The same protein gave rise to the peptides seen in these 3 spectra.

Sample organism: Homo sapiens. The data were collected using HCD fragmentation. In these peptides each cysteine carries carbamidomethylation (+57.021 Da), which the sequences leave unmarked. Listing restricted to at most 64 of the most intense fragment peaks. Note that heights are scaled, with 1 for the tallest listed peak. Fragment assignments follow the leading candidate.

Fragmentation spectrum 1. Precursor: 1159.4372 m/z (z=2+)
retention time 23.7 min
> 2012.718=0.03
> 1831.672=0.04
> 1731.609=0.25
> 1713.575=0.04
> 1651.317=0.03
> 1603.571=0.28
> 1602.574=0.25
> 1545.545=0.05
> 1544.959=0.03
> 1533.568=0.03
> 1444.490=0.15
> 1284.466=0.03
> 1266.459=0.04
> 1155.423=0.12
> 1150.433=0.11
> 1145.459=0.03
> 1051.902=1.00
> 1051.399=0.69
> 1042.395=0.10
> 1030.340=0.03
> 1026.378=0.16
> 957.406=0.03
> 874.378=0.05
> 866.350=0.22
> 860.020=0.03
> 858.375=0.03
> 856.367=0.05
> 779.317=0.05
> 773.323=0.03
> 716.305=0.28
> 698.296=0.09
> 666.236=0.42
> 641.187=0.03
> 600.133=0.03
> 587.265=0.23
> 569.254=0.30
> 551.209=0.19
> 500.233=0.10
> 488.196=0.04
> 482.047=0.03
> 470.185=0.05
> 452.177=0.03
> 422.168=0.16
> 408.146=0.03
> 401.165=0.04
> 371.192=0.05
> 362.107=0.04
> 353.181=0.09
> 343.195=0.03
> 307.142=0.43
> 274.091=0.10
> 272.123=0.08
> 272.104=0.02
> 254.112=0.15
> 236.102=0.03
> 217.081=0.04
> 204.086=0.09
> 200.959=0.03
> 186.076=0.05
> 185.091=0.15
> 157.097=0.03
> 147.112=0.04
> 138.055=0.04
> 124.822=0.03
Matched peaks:
1051.90 → y18^2 M+1
1051.40 → y18^2
307.14 → y2
666.24 → y5
569.25 → b6-H2O
716.31 → b7
1603.57 → y13 M+1
1602.57 → y13
1731.61 → y14
587.27 → b6
866.35 → y7
551.21 → y4
422.17 → y3
1026.38 → y8
185.09 → internal PS
1444.49 → y11
254.11 → internal PSS-H2O
1155.42 → y9
1150.43 → parent-H2O^2
500.23 → internal PSSVE
1042.40 → y18-H2O^2
698.30 → b7-H2O
272.12 → internal PSS
874.38 → b9
470.19 → b5-H2O
856.37 → b9-H2O
371.19 → internal PSSV
1545.55 → y12
779.32 → y6
217.08 → b2
147.11 → y1
401.17 → b4
488.20 → b5
1266.46 → y10-H2O
1284.47 → y10
157.10 → internal PS-CO
773.32 → b8
Match: TDPSSVEGTCEECSIDEDCK
Probability: 99%

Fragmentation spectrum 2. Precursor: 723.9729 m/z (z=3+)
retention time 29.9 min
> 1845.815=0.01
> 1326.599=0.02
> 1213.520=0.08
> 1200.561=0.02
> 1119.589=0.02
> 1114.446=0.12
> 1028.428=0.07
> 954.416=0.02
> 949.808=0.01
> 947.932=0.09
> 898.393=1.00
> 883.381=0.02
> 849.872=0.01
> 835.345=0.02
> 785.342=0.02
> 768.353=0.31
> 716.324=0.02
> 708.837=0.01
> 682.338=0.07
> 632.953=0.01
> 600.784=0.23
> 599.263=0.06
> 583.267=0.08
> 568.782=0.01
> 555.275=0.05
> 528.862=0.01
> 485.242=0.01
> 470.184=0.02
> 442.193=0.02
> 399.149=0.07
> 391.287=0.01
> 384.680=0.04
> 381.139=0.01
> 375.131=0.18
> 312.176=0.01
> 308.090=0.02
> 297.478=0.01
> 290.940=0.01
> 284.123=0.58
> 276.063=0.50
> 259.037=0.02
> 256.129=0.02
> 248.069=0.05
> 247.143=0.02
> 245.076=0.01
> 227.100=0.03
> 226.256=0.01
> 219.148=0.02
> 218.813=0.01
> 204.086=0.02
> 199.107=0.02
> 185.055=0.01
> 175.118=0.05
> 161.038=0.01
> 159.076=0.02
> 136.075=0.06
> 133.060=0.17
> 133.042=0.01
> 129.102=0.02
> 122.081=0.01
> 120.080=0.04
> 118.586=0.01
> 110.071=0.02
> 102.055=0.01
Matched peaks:
898.39 → y16^2
284.12 → internal PEG
276.06 → b2
768.35 → y6
375.13 → b3
1114.45 → y9
947.93 → y17^2
1213.52 → y10
583.27 → internal PEGDAL
399.15 → internal PEGD
599.26 → y16^3
248.07 → a2
175.12 → y1
384.68 → y6^2
227.10 → internal PE
883.38 → y7
954.42 → y8
785.34 → y14^2
442.19 → y7^2
1326.60 → y11
110.07 → H immonium
470.18 → internal PEGDA
199.11 → internal PE-CO
102.06 → E immonium
849.87 → y15^2
133.04 → C(cam) immonium
312.18 → y2
Match: DCVPEGDALVCADPCQAHR
Probability: 99%

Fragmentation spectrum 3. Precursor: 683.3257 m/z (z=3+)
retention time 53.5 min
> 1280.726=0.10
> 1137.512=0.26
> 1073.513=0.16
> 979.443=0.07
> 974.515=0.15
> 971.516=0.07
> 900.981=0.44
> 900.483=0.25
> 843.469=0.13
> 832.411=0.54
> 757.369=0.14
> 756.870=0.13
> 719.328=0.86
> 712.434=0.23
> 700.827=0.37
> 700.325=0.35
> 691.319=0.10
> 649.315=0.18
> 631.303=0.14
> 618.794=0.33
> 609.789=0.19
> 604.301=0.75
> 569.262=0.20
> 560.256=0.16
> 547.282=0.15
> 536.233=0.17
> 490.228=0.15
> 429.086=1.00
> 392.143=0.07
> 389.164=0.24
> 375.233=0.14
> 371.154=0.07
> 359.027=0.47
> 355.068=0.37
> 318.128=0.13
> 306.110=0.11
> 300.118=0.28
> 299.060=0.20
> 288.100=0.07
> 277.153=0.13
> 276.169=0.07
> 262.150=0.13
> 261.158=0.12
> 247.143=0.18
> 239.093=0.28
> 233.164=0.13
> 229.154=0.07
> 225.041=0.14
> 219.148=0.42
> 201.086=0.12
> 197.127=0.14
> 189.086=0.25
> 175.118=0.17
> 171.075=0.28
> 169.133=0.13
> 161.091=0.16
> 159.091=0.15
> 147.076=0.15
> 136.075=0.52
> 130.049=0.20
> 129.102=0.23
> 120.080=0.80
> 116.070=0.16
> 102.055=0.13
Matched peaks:
719.33 → y7
120.08 → F immonium
604.30 → y6
832.41 → y8
136.08 → Y immonium
700.83 → y13^2 M+1
700.33 → y13^2
618.79 → y12^2
171.08 → b2-H2O
300.12 → b3-H2O
1137.51 → y11
189.09 → b2
389.16 → b4
569.26 → y11^2
609.79 → y12-H2O^2
649.32 → b6
536.23 → b5
175.12 → y1
1073.51 → y11-CH4SO
161.09 → a2
560.26 → y11-H2O^2
547.28 → y5
490.23 → y9^2
757.37 → y14^2 M+1
631.30 → b6-H2O
375.23 → y3
262.15 → y2
756.87 → y14^2
277.15 → internal LY
318.13 → b3
102.06 → E immonium
233.16 → internal FL-CO
261.16 → internal FL
201.09 → internal EA
306.11 → internal GTM(ox)
691.32 → y13-H2O^2
979.44 → y9
288.10 → internal GTM(ox)-H2O
371.15 → b4-H2O
Match: STEAFLYVGTM(ox)LDGGDLSR
Probability: 99%

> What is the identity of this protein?
Uromodulin (UMOD, P07911).

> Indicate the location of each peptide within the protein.
DCVPEGDALVCADPCQAHR (160-178), TDPSSVEGTCEECSIDEDCK (288-307), STEAFLYVGTMLDGGDLSR (480-498).

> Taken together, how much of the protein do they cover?
9% (58 of 640 residues).